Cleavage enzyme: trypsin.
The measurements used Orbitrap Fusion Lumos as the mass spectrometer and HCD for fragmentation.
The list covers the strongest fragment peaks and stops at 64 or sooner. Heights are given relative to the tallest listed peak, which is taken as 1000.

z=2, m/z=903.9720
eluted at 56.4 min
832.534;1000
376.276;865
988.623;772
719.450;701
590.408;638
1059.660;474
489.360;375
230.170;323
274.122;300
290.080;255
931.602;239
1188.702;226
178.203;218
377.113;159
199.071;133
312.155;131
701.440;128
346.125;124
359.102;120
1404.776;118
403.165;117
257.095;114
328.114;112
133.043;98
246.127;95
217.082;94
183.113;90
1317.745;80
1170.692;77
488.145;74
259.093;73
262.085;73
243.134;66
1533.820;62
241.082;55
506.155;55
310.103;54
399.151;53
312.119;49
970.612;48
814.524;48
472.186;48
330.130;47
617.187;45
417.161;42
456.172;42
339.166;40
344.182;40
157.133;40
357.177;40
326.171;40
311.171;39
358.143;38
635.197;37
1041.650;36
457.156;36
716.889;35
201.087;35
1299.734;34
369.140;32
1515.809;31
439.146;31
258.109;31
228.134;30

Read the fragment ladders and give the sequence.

With a charge of 2+, the precursor at m/z 903.9720 amounts to 1805.929 Da as a neutral molecule.

The y ions, taken from the C-terminus, build up from water plus a proton (19.018):
y1 376.276: +357.258 = K(+229.16)
y2 489.360: +113.084 = L/I
y3 590.408: +101.048 = T
y4 719.450: +129.042 = E
y5 832.534: +113.084 = L/I
y6 931.602: +99.068 = V
y7 988.623: +57.021 = G
y8 1059.660: +71.037 = A
y9 1188.702: +129.042 = E
y10 1317.745: +129.043 = E
y11 1404.776: +87.031 = S
y12 1533.820: +129.044 = E
Taking the last y ion from MH+ leaves 273.12 = a gap that could be C(+57.02) + L/I, or S + W

b series, N-terminal residue first, counted from a proton (1.007):
b2 274.122: +273.115 = a gap that could be C(+57.02) + L/I, or S + W
b3 403.165: +129.043 = E

Reading, N- to C-terminus: <273.115>ESEEAGVLETLK[+229.1629] (unresolved stretches are given as masses). L is written for L/I.

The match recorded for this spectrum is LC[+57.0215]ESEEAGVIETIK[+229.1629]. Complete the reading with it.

Gap 273.115 -> LC[+57.0215] (273.115)
Peptide mass: 1805.928 Da (calculated).

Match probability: 99%
Assignments: {"376.276": "y1", "489.360": "y2", "590.408": "y3", "719.450": "y4", "832.534": "y5", "931.602": "y6", "988.623": "y7", "1059.660": "y8", "1188.702": "y9", "1317.745": "y10", "1404.776": "y11", "1533.820": "y12", "274.122": "b2", "403.165": "b3", "701.440": "y4-H2O", "814.524": "y5-H2O", "970.612": "y7-H2O", "1041.650": "y8-H2O", "1170.692": "y9-H2O", "1299.734": "y10-H2O", "1515.809": "y12-H2O", "472.186": "b4-H2O", "246.127": "a2", "199.071": "int. ES-H2O", "201.087": "int. EA", "217.082": "int. ES", "228.134": "int. AGV", "241.082": "int. EE-H2O", "243.134": "int. IE", "258.109": "int. EAG", "259.093": "int. EE", "262.085": "int. C[+57.0215]E-CO", "290.080": "int. C[+57.0215]E", "312.119": "int. EEA-H2O", "326.171": "int. IET-H2O", "328.114": "int. ESE-H2O", "330.130": "int. EEA", "344.182": "int. IET", "346.125": "int. ESE", "357.177": "int. EAGV", "359.102": "int. C[+57.0215]ES-H2O", "377.113": "int. C[+57.0215]ES", "417.161": "int. SEEA", "506.155": "int. C[+57.0215]ESE", "133.043": "imm C(cam)", "230.170": "cleaved tag"}